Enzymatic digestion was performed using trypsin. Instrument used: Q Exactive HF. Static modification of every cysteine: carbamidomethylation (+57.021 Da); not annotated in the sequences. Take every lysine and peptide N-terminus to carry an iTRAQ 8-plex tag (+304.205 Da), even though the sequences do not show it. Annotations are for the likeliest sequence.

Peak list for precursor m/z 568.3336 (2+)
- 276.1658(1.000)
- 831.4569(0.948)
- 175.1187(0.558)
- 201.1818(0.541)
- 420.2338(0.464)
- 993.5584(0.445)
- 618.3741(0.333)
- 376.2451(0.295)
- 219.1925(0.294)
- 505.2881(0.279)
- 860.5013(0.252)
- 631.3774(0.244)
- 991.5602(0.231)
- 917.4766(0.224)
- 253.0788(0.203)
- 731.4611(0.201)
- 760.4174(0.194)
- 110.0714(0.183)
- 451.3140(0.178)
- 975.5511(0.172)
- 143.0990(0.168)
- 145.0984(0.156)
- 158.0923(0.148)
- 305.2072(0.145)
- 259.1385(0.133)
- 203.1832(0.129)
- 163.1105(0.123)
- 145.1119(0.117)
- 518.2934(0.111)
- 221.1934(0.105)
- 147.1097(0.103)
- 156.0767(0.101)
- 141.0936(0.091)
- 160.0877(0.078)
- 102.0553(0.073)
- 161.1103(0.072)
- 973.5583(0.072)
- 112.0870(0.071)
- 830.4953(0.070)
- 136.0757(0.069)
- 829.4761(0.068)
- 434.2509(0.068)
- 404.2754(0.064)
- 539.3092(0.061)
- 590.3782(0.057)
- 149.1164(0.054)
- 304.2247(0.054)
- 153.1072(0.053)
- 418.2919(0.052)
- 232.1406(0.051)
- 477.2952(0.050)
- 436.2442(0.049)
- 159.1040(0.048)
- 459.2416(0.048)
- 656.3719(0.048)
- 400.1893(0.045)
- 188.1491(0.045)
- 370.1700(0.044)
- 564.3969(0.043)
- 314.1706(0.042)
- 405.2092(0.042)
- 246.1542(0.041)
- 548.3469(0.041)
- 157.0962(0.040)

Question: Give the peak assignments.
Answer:
175.1187 y1 +R
276.1658 y2 +T
405.2092 y3 +E
518.2934 y4 +L
631.3774 y5 +L
760.4174 y6 +E
376.2451 b1 +A
505.2881 b2 +E
618.3741 b3 +L
731.4611 b4 +L
860.5013 b5 +E
158.0923 y1-NH3
259.1385 y2-NH3
477.2952 a2
590.3782 a3
102.0553 Imm-E
112.0870 Imm-R-NH3

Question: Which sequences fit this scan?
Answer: AELLETR
Probability correct: 99%

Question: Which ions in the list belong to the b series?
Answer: b1, b2, b3, b4 and b5.